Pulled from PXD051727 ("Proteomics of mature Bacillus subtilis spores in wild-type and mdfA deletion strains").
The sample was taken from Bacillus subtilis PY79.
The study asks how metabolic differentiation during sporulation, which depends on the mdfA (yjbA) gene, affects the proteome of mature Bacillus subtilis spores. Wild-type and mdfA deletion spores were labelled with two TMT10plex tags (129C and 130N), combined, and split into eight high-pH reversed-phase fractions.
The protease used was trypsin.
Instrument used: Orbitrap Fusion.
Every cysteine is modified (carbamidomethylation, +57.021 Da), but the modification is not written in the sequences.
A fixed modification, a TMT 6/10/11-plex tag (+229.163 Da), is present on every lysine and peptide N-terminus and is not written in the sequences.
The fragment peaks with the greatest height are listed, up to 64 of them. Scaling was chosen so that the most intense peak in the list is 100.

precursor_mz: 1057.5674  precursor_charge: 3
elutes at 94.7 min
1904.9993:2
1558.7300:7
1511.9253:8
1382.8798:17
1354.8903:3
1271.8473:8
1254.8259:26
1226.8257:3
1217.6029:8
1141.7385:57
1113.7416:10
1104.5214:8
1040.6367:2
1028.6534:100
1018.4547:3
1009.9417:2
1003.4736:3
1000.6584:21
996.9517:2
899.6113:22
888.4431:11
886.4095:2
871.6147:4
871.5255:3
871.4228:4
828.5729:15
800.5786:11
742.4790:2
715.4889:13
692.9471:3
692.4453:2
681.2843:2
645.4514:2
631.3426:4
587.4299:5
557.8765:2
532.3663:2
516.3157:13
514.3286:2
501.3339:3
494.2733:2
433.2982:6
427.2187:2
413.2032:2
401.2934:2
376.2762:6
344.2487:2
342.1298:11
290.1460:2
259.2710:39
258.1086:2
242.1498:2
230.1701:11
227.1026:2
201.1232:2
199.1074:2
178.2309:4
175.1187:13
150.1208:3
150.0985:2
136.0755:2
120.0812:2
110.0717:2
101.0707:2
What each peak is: 1028.6534 b5, 1141.7385 b6, 1254.8259 b7, 899.6113 b4, 1000.6584 a5, 1382.8798 b8, 828.5729 b3, 715.4889 b2, 516.3157 y4, 175.1187 y1, 800.5786 a3, 230.1701 whole tag, 888.4431 y7, 342.1298 int PED, 1113.7416 a6, 1511.9253 b9, 1104.5214 y9, 1217.6029 y10, 1558.7300 y13, 587.4299 b1, 631.3426 y5, 871.4228 y7-NH3, 871.6147 a4, 1003.4736 y8, 1354.8903 a8, 1226.8257 a7, 199.1074 int TP, 227.1026 int PE, 258.1086 int QE, 242.1498 int QI, 101.0707 immonium Q, 290.1460 y2
Suggested sequence: KQIAELLQETPEDITDQEDLLDR, probability 0.99
Molecular formula: C131[13C]8H230N32[15N]2O49
Theoretical neutral mass: 3169.6760 Da
Mass error: +1.4 ppm
From protein: Isochorismatase (dhbB, P45743)
Organism: Bacillus subtilis
Measured neutral mass: 3169.680 Da
Order taken from the database: P11-D13, Q17-E18